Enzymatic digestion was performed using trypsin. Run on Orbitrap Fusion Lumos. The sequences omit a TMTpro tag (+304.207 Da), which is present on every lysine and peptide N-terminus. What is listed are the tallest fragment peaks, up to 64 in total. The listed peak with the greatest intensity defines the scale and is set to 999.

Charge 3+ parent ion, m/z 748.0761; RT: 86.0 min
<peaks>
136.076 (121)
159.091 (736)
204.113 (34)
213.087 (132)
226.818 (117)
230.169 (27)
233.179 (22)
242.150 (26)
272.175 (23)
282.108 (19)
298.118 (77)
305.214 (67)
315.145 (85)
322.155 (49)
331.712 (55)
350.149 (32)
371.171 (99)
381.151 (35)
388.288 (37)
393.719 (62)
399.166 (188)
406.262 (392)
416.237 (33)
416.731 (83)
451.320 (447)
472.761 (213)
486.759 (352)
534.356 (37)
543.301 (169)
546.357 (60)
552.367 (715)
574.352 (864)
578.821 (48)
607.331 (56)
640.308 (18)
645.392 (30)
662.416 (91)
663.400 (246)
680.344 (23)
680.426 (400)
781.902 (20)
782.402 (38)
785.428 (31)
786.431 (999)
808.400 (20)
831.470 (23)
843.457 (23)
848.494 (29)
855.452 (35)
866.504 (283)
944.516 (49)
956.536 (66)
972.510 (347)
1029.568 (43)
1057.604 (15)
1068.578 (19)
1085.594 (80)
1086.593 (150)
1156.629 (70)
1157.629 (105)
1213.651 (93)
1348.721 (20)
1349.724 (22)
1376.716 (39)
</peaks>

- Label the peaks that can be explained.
  imm(Y) 136.076, imm(W) 159.091, internal-PD 213.087, internal-LAG 242.150, whole tag 305.214, internal-WQ 315.145, internal-YW-CO 322.155, y(3)-H2O^2 331.712, internal-YW 350.149, internal-PDW 399.166, b(1) 406.262, y(1) 451.320, y(2)-H2O 534.356, a(3) 546.357, y(2) 552.367, b(3) 574.352, internal-PDWLAG 640.308, y(3)-H2O 662.416, y(3)-NH3 663.400, internal-PAPDWL 680.344, y(3) 680.426, b(5) 786.431, y(4)-H2O 848.494, y(4) 866.504, a(6) 944.516, b(6) 972.510, y(5) 1029.568, a(7) 1057.604, y(6)-H2O 1068.578, b(7) 1085.594, y(6) 1086.593, b(8) 1156.629, y(7) 1157.629, b(9) 1213.651, a(10) 1348.721, a(10)+i 1349.724, b(10) 1376.716

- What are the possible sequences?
  1. TPAPDWLAGYWQTK (0.99)

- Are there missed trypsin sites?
  No missed cleavages.